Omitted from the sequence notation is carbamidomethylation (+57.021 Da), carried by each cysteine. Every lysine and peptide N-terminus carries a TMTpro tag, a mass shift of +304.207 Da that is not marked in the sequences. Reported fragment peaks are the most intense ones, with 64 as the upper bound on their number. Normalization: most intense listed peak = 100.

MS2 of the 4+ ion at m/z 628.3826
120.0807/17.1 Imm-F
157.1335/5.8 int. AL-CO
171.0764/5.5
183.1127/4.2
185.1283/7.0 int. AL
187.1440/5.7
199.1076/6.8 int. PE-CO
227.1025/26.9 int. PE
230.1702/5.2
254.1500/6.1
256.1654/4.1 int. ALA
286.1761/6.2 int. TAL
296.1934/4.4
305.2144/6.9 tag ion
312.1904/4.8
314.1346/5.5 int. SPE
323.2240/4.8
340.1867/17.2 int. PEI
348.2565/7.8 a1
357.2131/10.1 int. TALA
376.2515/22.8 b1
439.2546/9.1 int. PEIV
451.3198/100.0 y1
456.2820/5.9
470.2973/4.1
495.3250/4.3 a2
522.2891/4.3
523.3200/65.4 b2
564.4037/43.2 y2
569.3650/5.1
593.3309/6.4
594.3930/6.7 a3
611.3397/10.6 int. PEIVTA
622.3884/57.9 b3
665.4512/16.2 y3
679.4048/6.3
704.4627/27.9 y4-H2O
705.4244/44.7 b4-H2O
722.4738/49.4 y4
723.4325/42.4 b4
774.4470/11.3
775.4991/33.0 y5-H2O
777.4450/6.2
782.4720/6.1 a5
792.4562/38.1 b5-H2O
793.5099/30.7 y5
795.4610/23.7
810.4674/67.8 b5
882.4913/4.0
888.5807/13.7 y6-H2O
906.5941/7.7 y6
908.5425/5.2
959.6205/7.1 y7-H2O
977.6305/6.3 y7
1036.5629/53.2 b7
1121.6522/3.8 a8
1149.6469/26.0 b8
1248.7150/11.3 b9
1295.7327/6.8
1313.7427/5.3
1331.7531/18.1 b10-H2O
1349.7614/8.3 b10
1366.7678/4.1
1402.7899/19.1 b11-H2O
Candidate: AFVTSPEIVTALAIAGTLK [0.99]
PTMs: only the fixed ones
Chemical formula: C104[13C]14H198N22[15N]4O32
Monoisotopic mass: 2509.5017 Da
Share of listed intensity explained: 87%
Backbone bonds with an ion: 16 of 18
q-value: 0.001
Species: Rattus norvegicus
Specificity: one end was not made by the enzyme
Order taken from the database: P6-E7, A11-L12

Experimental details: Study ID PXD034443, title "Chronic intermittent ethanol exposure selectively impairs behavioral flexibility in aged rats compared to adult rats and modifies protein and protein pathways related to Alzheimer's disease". Organism: Rattus norvegicus. Sample conditions: material: hippocampus; time: young adult (8 weeks old at start); tmt mix: ethanol gavage and water gavage rats; fraction: 22. Cleaved with trypsin. MS used: Q Exactive HF.